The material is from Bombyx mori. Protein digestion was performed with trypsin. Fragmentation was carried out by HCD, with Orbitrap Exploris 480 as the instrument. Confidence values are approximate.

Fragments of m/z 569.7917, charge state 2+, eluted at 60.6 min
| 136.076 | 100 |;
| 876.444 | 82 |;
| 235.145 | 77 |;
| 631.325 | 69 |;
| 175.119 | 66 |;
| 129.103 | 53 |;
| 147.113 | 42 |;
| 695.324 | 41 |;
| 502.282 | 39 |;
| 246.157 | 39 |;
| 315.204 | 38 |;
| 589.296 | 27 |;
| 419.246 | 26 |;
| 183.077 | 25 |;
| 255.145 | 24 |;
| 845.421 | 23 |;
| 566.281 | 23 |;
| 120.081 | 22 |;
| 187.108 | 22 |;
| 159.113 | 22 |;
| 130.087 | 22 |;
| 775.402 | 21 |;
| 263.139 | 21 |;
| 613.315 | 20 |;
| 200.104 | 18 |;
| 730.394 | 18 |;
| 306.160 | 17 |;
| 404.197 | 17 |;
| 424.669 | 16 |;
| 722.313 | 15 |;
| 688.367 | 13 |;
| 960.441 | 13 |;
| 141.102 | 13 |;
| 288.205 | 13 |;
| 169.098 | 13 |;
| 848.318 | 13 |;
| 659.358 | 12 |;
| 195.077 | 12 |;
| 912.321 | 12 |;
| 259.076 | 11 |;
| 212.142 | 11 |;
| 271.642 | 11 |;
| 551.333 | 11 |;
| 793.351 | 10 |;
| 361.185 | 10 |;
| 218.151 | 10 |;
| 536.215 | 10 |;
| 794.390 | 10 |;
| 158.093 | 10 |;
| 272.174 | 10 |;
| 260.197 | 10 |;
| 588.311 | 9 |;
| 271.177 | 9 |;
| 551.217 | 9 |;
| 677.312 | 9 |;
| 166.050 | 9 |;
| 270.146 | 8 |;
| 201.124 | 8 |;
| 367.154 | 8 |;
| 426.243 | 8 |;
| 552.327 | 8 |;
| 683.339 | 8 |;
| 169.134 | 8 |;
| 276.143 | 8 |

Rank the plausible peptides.
YVTSVLDDAR
Estimated probability: 99%
Alternative assignments: none found

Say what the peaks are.
136.076: Y immonium | 876.444: y8+ | 235.145: a2+ | 175.119: y1+ | 246.157: y2+ | 589.296: y5+ | 775.402: y7+ | 263.139: b2+ | 688.367: y6+ | 361.185: y3+ | 158.093: y1-NH3+

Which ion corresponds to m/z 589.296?
The peak at m/z 589.296 comes from y5+, that is, the last 5 residues (LDDAR), charge 1+.